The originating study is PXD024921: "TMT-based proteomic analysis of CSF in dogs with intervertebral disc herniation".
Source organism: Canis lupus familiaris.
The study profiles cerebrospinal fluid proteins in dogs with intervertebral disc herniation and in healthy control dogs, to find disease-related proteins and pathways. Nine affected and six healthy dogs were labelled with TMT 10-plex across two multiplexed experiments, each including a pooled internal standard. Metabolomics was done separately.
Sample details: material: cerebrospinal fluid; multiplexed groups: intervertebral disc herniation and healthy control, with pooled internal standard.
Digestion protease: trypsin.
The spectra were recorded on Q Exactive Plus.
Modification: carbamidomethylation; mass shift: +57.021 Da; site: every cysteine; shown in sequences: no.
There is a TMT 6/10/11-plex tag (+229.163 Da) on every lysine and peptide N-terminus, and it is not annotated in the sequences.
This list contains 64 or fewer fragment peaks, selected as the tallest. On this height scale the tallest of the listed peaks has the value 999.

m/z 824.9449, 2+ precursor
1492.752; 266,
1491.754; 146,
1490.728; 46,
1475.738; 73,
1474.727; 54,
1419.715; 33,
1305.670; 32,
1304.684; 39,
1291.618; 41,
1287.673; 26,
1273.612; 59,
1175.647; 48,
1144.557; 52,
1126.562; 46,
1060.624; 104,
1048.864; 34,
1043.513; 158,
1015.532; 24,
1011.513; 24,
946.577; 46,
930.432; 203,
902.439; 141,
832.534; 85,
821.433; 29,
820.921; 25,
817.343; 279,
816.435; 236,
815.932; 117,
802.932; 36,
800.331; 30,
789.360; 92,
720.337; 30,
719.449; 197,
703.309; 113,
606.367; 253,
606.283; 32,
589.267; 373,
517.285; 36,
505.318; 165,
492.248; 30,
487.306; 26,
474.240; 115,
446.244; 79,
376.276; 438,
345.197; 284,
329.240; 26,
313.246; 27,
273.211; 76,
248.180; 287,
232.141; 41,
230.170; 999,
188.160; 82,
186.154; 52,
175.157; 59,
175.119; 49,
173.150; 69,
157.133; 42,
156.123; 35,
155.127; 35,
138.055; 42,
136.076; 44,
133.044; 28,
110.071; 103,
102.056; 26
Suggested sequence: DEDNNLLTEK, 0.99
Modified residues: only the fixed ones; Elemental formula: C64[13C]8H119N15[15N]2O26; Precursor error: +1.9 ppm; Share of listed intensity explained: 64%; Backbone bonds with an ion: 9 of 9; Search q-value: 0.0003; Protein match: SPARC (SPARC, A0A8C0QBE3); Protein's organism: Canis lupus
Ion assignments:
1492.752; 266 unknown,
1491.754; 146 unknown,
1490.728; 46 unknown,
1475.738; 73 unknown,
1474.727; 54 unknown,
1419.715; 33 unknown,
1305.670; 32 unknown,
1304.684; 39 y9,
1291.618; 41 unknown,
1287.673; 26 y9-17,
1273.612; 59 b9,
1175.647; 48 y8,
1144.557; 52 unknown,
1126.562; 46 b8-18,
1060.624; 104 y7,
1048.864; 34 unknown,
1043.513; 158 b7,
1015.532; 24 a7,
1011.513; 24 unknown,
946.577; 46 y6,
930.432; 203 b6,
902.439; 141 a6,
832.534; 85 y5,
821.433; 29 unknown,
820.921; 25 unknown,
817.343; 279 unknown,
816.435; 236 p-17^2,
815.932; 117 p-18^2,
802.932; 36 unknown,
800.331; 30 b5-17,
789.360; 92 unknown,
720.337; 30 unknown,
719.449; 197 y4,
703.309; 113 b4,
606.367; 253 y3,
606.283; 32 unknown,
589.267; 373 b3,
517.285; 36 unknown,
505.318; 165 y2,
492.248; 30 unknown,
487.306; 26 y2-18,
474.240; 115 b2,
446.244; 79 a2,
376.276; 438 y1,
345.197; 284 b1,
329.240; 26 unknown,
313.246; 27 unknown,
273.211; 76 unknown,
248.180; 287 unknown,
232.141; 41 unknown,
230.170; 999 cleaved tag,
188.160; 82 unknown,
186.154; 52 unknown,
175.157; 59 unknown,
175.119; 49 unknown,
173.150; 69 unknown,
157.133; 42 unknown,
156.123; 35 unknown,
155.127; 35 unknown,
138.055; 42 unknown,
136.076; 44 unknown,
133.044; 28 unknown,
110.071; 103 unknown,
102.056; 26 imm(E)